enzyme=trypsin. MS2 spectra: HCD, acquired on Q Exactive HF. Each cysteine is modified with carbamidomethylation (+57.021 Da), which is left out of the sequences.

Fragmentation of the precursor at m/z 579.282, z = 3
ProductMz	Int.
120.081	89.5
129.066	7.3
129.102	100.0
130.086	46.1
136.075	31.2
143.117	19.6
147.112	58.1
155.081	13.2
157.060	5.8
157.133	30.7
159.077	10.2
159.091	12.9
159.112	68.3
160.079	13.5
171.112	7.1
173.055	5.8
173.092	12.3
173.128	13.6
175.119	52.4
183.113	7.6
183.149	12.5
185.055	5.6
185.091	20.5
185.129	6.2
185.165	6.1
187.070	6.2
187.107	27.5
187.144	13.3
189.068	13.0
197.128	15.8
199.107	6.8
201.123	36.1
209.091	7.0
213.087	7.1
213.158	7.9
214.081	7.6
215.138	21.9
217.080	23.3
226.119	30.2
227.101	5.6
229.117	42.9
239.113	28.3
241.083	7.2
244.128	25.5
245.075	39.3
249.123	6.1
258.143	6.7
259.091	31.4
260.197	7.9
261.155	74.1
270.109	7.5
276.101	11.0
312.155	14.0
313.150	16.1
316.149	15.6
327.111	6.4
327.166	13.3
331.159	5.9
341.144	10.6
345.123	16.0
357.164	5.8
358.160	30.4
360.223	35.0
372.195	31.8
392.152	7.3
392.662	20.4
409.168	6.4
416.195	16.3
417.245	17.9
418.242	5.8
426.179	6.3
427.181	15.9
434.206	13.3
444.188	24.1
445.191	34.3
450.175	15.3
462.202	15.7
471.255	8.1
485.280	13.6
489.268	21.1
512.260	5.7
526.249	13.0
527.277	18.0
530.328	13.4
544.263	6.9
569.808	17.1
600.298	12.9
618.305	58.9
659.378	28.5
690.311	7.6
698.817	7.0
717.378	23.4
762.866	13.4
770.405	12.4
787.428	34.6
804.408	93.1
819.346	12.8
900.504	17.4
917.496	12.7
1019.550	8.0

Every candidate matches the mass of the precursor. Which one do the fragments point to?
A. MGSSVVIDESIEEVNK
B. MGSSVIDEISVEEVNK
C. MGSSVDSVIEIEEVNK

Final answer: B, MGSSVIDEISVEEVNK. Matched b and y ions stand at 8 for A, 13 for B and 8 for C.

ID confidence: 99%
Labelled peaks:
129.102 → y1-H2O
130.086 → y1-NH3
147.112 → y1
189.068 → b2
244.128 → y2-NH3
261.155 → y2
276.101 → b3
316.149 → SVE internal
331.159 → GSSV internal
345.123 → b4-H2O
358.160 → IDE internal
360.223 → y3
434.206 → a5
444.188 → b5-H2O
445.191 → DEIS internal
462.202 → b5
471.255 → y4-H2O
489.268 → y4
600.298 → y5-H2O
618.305 → y5
690.311 → b7
717.378 → y6
804.408 → y7
819.346 → b8
917.496 → y8